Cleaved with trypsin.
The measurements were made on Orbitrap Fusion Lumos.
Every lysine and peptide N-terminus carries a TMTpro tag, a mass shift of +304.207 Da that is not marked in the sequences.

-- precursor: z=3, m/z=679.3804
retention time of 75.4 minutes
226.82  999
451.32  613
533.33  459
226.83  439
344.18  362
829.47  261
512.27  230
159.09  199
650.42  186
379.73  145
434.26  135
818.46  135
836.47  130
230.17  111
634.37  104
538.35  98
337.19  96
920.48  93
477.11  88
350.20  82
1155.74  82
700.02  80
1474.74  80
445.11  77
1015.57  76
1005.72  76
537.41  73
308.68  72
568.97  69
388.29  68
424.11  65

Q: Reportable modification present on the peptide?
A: Nope.

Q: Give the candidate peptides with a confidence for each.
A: EVPQAWLEEAQK, 99%

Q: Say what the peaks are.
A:
159.09: imm. W
434.26: b1
451.32: y1
533.33: b2
650.42: y3
829.47: b5

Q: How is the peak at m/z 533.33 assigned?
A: m/z: 533.33 | Ion: b2 | Description: the first 2 residues (EV), charge 1+

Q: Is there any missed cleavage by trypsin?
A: The peptide contains none.

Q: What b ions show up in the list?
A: b1, b2 and b5.

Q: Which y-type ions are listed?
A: y1 and y3.